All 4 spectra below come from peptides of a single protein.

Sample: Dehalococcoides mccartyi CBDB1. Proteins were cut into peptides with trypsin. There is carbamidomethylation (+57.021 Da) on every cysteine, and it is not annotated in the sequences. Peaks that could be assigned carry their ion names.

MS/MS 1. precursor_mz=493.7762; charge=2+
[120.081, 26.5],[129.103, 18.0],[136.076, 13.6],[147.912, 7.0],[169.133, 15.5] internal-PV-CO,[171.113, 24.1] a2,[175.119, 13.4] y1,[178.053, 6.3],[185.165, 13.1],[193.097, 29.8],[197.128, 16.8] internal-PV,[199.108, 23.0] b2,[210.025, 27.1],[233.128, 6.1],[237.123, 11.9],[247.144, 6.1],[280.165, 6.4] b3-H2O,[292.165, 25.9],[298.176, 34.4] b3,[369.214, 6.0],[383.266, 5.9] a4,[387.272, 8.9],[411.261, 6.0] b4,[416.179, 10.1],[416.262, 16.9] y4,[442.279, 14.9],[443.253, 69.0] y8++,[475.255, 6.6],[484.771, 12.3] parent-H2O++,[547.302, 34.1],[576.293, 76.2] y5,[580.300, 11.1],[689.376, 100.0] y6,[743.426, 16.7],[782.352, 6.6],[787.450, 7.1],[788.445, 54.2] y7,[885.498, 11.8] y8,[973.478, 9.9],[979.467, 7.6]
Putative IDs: {"TPVICGLAR": "99%"}

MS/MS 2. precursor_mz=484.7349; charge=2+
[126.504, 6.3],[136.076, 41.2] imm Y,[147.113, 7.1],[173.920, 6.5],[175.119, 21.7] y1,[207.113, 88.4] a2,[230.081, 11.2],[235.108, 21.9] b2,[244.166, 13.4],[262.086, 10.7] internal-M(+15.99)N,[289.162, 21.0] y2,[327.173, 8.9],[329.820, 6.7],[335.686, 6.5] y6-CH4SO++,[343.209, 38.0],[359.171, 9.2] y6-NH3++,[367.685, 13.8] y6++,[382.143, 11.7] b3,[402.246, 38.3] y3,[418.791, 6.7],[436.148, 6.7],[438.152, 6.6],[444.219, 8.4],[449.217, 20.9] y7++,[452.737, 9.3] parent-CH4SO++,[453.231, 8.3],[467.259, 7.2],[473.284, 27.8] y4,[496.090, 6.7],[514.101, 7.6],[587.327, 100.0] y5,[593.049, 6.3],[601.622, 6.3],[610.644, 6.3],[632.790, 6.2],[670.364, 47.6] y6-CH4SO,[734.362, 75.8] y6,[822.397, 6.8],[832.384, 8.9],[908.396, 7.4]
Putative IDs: {"AYM(+15.99)NALNR": "99%"}

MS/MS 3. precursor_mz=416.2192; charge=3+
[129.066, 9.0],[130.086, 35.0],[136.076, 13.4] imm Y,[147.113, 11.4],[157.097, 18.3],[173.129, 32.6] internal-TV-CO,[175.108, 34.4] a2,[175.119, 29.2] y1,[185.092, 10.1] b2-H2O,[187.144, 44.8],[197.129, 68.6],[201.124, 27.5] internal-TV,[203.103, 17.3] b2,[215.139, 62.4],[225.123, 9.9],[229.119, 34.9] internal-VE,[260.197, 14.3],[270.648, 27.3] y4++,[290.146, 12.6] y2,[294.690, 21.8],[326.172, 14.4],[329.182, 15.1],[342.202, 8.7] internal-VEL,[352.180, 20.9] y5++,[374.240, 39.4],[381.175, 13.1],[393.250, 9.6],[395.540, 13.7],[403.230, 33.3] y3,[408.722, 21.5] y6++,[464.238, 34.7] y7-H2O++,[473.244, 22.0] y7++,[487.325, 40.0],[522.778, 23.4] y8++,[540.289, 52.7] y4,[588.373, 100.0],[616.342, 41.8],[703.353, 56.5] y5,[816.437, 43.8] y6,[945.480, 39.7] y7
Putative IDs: {"TTVELYHLDR": "99%"}

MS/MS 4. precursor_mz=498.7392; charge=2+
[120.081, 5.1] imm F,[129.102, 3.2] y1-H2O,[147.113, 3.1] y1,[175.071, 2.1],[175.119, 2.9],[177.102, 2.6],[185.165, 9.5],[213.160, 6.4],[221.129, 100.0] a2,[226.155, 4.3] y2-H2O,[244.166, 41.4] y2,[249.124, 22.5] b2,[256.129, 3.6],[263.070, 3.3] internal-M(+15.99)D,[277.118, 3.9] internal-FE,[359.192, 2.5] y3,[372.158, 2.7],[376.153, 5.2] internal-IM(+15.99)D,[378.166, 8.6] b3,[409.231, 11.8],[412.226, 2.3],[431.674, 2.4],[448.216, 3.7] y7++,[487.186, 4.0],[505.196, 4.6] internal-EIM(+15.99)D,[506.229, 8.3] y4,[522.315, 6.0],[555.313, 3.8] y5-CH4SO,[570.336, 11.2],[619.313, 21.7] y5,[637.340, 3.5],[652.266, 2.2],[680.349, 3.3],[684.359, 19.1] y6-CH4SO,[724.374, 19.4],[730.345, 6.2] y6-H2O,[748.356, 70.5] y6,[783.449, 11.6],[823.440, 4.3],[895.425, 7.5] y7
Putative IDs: {"TFEIM(+15.99)DPK": "99%"}

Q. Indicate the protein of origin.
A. 2-isopropylmalate synthase (leuA, A0A916KMD5).

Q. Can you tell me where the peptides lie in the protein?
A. TPVICGLAR (66-74), TFEIMDPK (309-316), TTVELYHLDR (384-393), AYMNALNR (490-497).

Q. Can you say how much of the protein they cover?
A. Out of 505 residues, 35; that is 7%.